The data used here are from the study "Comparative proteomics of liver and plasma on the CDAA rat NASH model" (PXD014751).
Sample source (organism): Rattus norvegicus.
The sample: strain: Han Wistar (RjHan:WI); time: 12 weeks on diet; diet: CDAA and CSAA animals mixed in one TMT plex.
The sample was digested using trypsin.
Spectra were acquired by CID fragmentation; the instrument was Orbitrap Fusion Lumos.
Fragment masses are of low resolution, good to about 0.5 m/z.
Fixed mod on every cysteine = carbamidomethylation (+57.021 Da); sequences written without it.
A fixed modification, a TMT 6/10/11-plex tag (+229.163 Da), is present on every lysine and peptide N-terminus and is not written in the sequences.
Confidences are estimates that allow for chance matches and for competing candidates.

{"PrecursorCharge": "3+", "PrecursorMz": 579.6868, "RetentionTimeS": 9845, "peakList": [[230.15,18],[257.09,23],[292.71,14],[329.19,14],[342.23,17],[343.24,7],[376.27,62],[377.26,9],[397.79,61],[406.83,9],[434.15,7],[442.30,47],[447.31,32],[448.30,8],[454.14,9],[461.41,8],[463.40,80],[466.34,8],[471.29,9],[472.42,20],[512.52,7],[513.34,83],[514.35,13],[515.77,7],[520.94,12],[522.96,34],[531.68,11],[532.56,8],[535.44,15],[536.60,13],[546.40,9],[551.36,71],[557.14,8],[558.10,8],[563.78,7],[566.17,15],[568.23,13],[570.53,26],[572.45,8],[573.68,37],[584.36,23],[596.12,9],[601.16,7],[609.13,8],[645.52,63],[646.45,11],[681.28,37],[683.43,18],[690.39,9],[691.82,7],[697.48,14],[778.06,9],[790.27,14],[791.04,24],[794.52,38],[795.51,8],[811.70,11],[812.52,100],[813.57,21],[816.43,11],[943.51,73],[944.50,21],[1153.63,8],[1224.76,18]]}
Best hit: LQLVEMPLAHK
Confidence: near certain, 99%
Mods: only the fixed ones | Formula: C74[13C]8H139N17[15N]2O19S | Calculated mass: 1736.0424 Da | Mass error: -2.2 ppm | Matched intensity: 54% | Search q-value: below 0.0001 | Organism: Rattus norvegicus | Precursor neutral mass: 1736.039 Da | Order taken from the database: L1-Q2, L3-V4, L8-A9
Explained peaks: 292.71: y3^2 or b3^2, 376.27: y1, 377.26: y1+i, 397.79: y5^2, 406.83: b5^2, 463.40: y6^2, 471.29: b2, 472.42: b6^2, 513.34: y2, 514.35: y2+i, 520.94: b7^2, 573.68: precursor-18^3, 584.36: y3 or b3, 681.28: b10^2, 683.43: b4, 697.48: y4, 794.52: y5, 812.52: b5, 813.57: b5+i, 943.51: b6, 944.50: b6+i, 1224.76: b9